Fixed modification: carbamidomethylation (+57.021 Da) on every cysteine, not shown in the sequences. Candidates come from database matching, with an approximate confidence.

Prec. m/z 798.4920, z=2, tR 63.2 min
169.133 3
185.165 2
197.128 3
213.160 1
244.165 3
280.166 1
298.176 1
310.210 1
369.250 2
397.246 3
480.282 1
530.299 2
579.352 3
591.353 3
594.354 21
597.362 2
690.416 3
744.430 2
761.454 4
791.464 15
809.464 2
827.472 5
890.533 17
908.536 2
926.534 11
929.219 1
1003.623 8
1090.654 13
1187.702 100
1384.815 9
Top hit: LVPVPSIVTVFTVPK
ID confidence: very high
PTMs: none; Monoisotopic mass: 1594.9698 Da; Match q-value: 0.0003; Residues the ladder does not order: L1-V2, F11-V13, P14-K15
Interpreted peaks:
m/z 169.133: internal-VP-CO
m/z 185.165: a2
m/z 197.128: internal-VP
m/z 213.160: b2
m/z 244.165: y2
m/z 280.166: internal-PSI-H2O
m/z 298.176: internal-PSI
m/z 310.210: b3
m/z 397.246: internal-VPSI
m/z 591.353: y5
m/z 594.354: y11²⁺
m/z 597.362: internal-PSIVTV
m/z 690.416: y6
m/z 791.464: y7
m/z 890.533: y8
m/z 1003.623: y9
m/z 1090.654: y10
m/z 1187.702: y11

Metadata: The peptides come from proteins digested with trypsin. Spectra from Q Exactive.